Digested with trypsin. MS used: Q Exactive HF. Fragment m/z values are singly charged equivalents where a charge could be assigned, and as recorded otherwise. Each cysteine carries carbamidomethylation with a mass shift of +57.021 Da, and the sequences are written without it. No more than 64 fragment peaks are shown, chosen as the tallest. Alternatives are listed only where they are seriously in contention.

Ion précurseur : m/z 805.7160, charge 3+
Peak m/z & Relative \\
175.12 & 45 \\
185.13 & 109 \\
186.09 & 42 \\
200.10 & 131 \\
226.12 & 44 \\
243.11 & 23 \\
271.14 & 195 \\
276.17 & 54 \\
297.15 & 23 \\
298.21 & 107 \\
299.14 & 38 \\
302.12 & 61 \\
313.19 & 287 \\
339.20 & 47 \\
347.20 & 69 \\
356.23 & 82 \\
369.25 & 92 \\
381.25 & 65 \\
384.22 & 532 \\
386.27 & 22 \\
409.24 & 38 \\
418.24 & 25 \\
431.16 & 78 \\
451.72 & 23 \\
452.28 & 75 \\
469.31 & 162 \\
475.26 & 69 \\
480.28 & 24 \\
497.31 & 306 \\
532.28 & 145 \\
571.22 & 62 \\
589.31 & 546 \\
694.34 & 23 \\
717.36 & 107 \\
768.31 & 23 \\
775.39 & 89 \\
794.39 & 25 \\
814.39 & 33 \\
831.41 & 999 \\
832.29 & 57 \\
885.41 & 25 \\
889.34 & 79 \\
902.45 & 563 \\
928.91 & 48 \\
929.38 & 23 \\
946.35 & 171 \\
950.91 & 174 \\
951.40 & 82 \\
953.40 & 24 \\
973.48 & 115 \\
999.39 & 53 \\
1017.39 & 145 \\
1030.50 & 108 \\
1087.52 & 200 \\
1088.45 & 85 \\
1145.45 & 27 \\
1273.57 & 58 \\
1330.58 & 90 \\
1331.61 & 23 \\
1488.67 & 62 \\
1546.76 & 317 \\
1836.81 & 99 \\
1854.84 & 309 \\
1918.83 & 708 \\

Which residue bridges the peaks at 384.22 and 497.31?
The match is leucine or isoleucine (L/I): gap 113.09, residue mass 113.08.

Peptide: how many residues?
28 residues in total.

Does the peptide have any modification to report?
Yes, it is modified: oxidation on M8.

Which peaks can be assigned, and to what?
831.41 y10, 1918.83 y23, 902.45 y11, 589.31 y7, 384.22 b4, 1854.84 y23-CH4SO, 497.31 b5, 313.19 b3, 1087.52 y14, 271.14 int. AQA, 950.91 y23-H2O++, 469.31 a5, 532.28 y6, 200.10 int. AQ, 973.48 y12, 185.13 b2, 1030.50 y13, 717.36 y8, 356.23 a4, 951.40 y23-NH3++, 431.16 int. PGM(+15.99)E, 347.20 y3, 475.26 y5, 1488.67 y19, 302.12 int. PGM(+15.99), 276.17 y2, 339.20 int. ALPG, 175.12 y1, 186.09 int. GQ, 814.39 y10-NH3, 418.24 y4, 480.28 b5-NH3, 451.72 y11++, 243.11 int. GGQ

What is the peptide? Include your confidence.
IAQALPGM(+15.99)EGTGGEGGAAGGQGGGAATR
Estimated confidence: 98%

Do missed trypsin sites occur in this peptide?
None present.